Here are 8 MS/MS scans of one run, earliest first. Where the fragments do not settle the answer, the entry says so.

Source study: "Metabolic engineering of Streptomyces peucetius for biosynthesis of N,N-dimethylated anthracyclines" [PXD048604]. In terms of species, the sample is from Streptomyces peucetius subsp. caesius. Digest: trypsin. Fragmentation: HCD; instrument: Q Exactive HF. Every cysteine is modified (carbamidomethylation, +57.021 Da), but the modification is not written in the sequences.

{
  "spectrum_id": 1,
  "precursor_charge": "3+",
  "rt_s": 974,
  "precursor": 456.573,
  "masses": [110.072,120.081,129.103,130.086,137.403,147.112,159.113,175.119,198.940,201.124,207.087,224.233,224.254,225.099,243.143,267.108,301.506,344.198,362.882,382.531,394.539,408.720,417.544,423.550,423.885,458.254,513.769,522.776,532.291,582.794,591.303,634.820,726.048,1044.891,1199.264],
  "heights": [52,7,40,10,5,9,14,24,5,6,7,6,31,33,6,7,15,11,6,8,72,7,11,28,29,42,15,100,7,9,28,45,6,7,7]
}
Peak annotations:
y1 +R 175.119
y5^2 344.198
y6^2 +E 408.720
y7^2 +V 458.254
y8^2 +E 522.776
y9^2 +H 591.303
y9^3 394.539
y10^2 +S 634.820
y10^3 423.550
y8-18^2 513.769
y9-17^2 582.794
a2 159.113
internal-SH-18 207.087
internal-SH 225.099
internal-HE 267.108
imm. H 110.072
y10^3 13C 423.885
Candidate peptides:
* VSHEVEREQVR - very strong
Protein: Methylmalonyl-CoA mutase family protein (OGH68_25270, A0ABY6IBS6)

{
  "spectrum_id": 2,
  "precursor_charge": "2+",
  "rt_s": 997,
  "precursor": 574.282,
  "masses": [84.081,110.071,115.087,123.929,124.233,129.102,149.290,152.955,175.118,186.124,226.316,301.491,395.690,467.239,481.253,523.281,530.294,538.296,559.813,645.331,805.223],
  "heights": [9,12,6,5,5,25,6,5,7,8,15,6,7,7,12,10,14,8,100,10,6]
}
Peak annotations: none
Candidate peptides: unknown

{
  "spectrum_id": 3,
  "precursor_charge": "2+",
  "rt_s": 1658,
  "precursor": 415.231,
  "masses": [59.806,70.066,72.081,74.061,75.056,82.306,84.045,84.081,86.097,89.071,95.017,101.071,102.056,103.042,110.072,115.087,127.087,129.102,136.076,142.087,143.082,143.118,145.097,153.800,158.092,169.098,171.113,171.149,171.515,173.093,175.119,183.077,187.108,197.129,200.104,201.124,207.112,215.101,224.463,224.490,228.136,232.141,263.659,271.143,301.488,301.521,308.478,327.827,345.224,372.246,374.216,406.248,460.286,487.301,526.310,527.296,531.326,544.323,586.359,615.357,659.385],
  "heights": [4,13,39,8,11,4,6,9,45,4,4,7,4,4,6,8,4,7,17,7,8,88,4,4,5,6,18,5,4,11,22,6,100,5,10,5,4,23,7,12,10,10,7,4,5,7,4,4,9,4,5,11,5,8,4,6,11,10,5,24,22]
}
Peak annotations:
y1 +R 175.119
y2 +G 232.141
y3 +L 345.224
y5 +QA 544.323
y6 +A 615.357
b2 +DV 215.101
y1-17 158.092
y5-17 527.296
a2 187.108
internal-AQ 200.104
imm. V 72.081
imm. Q-17 84.045
imm. L/I 86.097
imm. Q 101.071
Candidate peptides:
* DVAQALGR - moderate
Probably co-isolated: GIGAATAIR (2+, m/z 415.25): b2 171.113, b3 228.136, y4 460.286, y5 531.326, y7 659.385

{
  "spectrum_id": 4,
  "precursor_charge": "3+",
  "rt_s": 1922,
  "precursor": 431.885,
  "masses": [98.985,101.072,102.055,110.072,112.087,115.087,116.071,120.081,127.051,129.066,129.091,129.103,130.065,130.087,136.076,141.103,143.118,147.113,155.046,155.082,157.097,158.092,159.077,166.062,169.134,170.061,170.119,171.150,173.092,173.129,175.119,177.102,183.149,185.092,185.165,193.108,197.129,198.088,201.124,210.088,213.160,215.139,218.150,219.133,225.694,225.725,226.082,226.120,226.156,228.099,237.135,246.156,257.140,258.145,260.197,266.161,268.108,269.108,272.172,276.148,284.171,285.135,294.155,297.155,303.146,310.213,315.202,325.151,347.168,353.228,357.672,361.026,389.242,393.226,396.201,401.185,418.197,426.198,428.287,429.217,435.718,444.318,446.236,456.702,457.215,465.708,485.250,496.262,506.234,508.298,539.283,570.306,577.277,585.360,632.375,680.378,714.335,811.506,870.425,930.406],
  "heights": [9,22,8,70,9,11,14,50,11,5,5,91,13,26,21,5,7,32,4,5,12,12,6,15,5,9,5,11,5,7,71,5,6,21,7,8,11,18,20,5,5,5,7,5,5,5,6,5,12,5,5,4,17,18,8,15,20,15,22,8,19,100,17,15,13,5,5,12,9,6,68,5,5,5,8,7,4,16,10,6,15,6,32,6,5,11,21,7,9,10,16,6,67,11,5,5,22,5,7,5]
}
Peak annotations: none
Candidate peptides: no reliable match

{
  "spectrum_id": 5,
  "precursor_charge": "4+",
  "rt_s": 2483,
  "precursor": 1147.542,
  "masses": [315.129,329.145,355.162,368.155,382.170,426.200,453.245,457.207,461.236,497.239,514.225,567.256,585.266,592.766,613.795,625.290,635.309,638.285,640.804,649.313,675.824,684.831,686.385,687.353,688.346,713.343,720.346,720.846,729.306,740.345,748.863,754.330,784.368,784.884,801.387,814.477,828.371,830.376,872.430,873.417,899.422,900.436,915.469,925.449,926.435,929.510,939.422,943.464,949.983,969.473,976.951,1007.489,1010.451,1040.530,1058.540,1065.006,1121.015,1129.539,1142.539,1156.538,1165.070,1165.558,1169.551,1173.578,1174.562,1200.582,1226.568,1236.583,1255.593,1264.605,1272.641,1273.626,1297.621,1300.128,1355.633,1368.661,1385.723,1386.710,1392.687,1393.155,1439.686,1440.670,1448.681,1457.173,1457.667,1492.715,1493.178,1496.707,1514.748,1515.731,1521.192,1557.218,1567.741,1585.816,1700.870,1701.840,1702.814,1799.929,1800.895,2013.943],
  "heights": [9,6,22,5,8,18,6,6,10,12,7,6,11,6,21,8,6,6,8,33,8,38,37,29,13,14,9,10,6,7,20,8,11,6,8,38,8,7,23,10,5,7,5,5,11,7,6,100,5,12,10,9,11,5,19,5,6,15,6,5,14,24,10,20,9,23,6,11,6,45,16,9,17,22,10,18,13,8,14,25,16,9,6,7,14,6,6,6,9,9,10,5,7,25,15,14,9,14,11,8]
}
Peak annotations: none
Candidate peptides: unidentified

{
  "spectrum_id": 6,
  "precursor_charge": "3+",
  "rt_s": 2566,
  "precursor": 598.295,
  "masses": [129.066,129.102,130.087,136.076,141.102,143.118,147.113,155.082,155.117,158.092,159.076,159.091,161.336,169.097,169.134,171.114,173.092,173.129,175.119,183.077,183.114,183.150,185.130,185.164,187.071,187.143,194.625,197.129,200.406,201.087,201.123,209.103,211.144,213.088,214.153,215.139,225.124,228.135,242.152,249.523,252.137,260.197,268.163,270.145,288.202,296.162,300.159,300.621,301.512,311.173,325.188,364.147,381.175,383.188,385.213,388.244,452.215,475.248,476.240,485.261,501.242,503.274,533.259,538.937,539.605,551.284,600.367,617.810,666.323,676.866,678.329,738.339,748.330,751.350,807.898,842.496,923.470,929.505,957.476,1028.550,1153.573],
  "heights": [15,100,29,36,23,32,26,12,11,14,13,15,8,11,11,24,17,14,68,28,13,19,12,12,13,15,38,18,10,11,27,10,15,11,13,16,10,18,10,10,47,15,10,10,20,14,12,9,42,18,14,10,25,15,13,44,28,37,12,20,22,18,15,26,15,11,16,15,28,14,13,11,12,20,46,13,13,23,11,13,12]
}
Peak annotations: none
Candidate peptides: not identified

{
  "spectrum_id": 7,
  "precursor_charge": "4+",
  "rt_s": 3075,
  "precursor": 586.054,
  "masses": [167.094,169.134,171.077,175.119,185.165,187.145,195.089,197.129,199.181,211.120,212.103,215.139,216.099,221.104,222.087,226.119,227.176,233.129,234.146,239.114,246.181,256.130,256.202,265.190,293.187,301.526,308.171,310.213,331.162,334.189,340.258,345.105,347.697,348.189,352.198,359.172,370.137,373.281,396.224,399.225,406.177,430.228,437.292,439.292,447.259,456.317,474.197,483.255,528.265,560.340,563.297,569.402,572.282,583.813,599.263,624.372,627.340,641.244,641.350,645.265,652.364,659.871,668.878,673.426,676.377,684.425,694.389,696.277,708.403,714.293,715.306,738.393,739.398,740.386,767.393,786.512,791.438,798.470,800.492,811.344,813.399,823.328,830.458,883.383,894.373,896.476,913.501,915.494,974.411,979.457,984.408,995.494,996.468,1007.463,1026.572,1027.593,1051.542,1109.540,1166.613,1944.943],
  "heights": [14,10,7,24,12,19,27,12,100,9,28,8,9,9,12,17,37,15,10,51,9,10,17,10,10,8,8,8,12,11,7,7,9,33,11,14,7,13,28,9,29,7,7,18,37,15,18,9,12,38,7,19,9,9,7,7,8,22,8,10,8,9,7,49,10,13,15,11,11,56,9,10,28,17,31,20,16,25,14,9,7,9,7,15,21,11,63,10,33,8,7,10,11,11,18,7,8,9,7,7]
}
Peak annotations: none
Candidate peptides: unknown

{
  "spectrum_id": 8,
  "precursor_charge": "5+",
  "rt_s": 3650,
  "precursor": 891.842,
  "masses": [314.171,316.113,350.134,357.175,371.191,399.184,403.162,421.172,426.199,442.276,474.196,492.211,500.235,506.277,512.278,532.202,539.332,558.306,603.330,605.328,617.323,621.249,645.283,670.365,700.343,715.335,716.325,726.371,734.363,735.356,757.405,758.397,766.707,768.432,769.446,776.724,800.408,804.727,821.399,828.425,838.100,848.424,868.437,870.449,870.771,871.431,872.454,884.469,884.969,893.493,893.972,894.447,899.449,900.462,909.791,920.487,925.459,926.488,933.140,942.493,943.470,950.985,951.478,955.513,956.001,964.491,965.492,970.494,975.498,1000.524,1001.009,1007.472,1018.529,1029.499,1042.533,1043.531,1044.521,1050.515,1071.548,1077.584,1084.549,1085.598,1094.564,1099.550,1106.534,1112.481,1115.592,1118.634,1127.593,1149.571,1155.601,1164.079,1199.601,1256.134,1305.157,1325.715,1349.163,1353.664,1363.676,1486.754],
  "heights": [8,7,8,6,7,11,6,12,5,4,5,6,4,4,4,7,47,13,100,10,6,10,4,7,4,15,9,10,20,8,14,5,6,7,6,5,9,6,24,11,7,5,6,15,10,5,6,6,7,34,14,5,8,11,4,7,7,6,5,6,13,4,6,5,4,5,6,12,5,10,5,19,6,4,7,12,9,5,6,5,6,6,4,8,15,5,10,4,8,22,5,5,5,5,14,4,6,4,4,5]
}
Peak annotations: none
Candidate peptides: not identified